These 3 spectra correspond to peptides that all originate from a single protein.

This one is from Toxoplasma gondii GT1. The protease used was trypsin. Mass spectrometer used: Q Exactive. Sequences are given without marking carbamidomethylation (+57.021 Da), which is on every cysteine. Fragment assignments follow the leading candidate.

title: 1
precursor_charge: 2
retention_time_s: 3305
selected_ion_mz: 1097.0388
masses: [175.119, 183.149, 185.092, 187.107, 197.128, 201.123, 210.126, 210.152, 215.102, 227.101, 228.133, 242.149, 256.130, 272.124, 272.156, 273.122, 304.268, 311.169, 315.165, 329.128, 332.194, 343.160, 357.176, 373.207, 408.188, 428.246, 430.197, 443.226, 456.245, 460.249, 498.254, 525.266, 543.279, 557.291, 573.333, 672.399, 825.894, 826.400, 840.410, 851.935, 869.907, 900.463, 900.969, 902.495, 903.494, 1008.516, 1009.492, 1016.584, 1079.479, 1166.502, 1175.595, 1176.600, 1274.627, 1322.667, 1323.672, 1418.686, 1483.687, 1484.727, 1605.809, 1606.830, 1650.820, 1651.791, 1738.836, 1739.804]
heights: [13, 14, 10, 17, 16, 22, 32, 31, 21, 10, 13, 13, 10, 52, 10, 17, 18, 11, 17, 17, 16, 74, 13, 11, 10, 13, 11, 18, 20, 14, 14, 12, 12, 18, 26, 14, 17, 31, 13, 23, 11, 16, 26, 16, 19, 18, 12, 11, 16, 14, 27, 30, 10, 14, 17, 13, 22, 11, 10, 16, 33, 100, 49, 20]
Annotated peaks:
  343.160 b4
  272.124 b3
  1650.820 y14
  826.400 y14^2+ iso1
  1176.600 y10 iso1
  1175.595 y10
  573.333 y5
  201.123 y2-NH3
  215.102 b2
  456.245 b5
  443.226 y4-NH3
  187.107 a2
  1323.672 y11 iso1
  315.165 y3-NH3
  329.128 PAC internal
  825.894 y14^2+
  902.495 y8
  332.194 y3
  1322.667 y11
  460.249 y4
  672.399 y6
  242.149 GAL internal
  428.246 a5
  228.133 VGA internal
  525.266 b6-H2O
  543.279 b6
  256.130 SPA internal
Candidates:
* DVGALSPACFCLTEVLQNAK (0.99)

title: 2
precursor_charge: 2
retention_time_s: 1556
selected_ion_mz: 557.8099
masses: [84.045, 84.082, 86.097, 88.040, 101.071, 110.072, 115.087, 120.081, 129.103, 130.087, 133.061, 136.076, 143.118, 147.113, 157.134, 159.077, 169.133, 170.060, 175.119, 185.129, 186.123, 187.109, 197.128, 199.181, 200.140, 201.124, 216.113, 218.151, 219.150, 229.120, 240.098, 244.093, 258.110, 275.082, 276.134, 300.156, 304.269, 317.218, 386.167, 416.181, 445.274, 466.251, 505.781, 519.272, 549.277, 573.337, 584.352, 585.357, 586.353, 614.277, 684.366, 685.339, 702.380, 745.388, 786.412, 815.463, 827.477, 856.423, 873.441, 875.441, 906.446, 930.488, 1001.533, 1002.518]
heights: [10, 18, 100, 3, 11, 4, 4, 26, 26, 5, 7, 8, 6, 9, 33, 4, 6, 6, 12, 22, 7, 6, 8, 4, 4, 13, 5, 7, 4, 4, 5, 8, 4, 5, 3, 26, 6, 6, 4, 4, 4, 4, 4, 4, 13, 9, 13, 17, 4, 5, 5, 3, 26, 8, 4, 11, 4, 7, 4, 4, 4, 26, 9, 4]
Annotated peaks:
  86.097 immonium L/I
  157.134 a2
  129.103 y1-H2O
  930.488 y8
  300.156 b3
  702.380 y6
  185.129 b2
  84.082 immonium K-NH3
  201.124 y2-NH3
  101.071 immonium Q
  815.463 y7
  84.045 immonium E-H2O
  573.337 y5
  147.113 y1
  1001.533 y9
  218.151 y2
  317.218 y3
  130.087 y1-NH3
  240.098 EQ-H2O internal
  684.366 y6-H2O
  445.274 y4
  229.120 DI internal
  386.167 EQQ internal
  200.140 y2-H2O
  258.110 EQ internal
  88.040 immonium D
Candidates:
* LADIEQQVAK (0.99)

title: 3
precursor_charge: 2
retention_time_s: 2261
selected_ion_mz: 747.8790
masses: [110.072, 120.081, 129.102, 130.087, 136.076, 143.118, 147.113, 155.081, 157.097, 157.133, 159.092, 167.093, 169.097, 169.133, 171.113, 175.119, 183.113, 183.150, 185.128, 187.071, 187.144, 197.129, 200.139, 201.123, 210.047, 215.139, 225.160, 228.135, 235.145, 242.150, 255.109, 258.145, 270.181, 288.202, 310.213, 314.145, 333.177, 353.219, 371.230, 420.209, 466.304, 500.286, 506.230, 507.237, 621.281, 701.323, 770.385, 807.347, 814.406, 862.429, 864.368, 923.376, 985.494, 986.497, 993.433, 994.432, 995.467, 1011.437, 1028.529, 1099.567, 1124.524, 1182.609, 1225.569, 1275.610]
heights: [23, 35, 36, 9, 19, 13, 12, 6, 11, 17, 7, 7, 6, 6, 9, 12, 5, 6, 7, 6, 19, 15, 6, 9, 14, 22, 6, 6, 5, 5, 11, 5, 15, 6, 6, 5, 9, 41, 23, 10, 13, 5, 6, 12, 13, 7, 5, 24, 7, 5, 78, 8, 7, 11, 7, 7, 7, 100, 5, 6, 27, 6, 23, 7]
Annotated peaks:
  1011.437 y10
  864.368 y9
  353.219 b4-H2O
  129.102 a2
  120.081 immonium F
  1124.524 y11
  807.347 y8
  371.230 b4
  1225.569 y12
  215.139 IT internal
  187.144 IT-CO internal
  197.129 IT-H2O internal
  270.181 b3
  466.304 b5-H2O
  621.281 y6
  147.113 y1
  507.237 y5
  157.097 b2
  420.209 y4
  333.177 y3
  130.087 y1-NH3
  994.432 y10-H2O iso1
  993.433 y10-H2O
  187.071 GE internal
  258.145 y2-H2O
Candidates:
* GVITLFGGENSSGEK (0.99)

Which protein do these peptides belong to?
Kelch repeat-containing protein (TGGT1_321420, A0A125YHQ0).

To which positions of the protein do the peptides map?
DVGALSPACFCLTEVLQNAK (40-59), GVITLFGGENSSGEK (145-159), LADIEQQVAK (442-451).

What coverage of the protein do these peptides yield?
8% (45 of 554 residues).